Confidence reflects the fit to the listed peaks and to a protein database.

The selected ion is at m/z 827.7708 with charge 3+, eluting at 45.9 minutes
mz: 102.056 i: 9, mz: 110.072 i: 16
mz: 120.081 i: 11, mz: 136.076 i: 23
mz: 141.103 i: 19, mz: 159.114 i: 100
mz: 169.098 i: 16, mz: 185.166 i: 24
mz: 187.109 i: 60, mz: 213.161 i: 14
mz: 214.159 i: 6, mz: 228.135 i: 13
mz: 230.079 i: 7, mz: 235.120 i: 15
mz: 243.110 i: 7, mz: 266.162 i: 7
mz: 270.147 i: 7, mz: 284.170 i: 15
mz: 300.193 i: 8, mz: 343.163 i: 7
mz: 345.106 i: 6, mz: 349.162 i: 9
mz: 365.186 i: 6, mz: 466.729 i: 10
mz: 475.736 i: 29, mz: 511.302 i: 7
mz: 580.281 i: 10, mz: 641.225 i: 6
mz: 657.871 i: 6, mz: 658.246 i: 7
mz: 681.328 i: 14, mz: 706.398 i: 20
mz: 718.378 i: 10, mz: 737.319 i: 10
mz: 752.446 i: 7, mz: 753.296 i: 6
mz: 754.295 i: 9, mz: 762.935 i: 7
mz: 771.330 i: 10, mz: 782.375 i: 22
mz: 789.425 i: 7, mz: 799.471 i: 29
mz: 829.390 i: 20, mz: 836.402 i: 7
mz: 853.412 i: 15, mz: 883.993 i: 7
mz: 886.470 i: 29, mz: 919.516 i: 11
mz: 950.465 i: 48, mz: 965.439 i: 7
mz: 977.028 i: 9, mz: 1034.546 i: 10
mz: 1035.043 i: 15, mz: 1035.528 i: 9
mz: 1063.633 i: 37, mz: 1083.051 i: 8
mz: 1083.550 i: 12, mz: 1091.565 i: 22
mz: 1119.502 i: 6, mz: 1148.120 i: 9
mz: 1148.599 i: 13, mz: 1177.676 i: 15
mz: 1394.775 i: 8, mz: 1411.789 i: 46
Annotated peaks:
y2+ +HK: 284.170
y4+ +NL: 511.302
y6+ +LQ: 752.446
y9+ +PLT: 1063.633
y10+ +N: 1177.676
y11++ +H: 657.871
y12+ +P: 1411.789
y12++: 706.398
y13++ +L: 762.935
y15++ +NQ: 883.993
y16++ +A: 919.516
y17++ +D: 977.028
y18++ +D: 1034.546
y19++ +N: 1091.565
b2+ +SV: 187.109
b3+ +I: 300.193
y2-H2O+: 266.162
y12-NH3+: 1394.775
y19-NH3++: 1083.051
b2-H2O+: 169.098
a2+: 159.114
int VI-CO: 185.166
int VI: 213.161
int IN: 228.135
int ND: 230.079
int PH: 235.120
int NQ: 243.110
int IND: 343.163
int NDD: 345.106
int PHN: 349.162
imm(H): 110.072
y18++ isotope: 1035.043
y19-NH3++ isotope: 1083.550
First choice: SVINDDANQLPHNPLTLQNLHK 99%
PTMs: none
Molecular formula: C107H173N33O35
Error: +5.4 ppm
Intensity explained: 57%
Source protein: Large ribosomal subunit protein bL17m (MRPL8, P22353)
Position in protein: 151-172
Species: Saccharomyces cerevisiae
Measured neutral mass: 2480.291 Da
Stretches of unproven order: S1-V2, N8-Q9, P14-T16, L17-Q18, N19-L20, H21-K22

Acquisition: The sample is from Saccharomyces cerevisiae. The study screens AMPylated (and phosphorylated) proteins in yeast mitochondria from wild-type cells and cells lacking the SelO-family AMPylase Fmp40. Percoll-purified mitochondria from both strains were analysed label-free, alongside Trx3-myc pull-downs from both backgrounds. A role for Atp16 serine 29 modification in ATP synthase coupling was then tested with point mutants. Recorded for this sample: material: mitochondria; genotype: wild type; method: Orbitrap Exploris 480, DDA positive mode. Proteins were subjected to digestion with trypsin. The peptide ions were fragmented by HCD.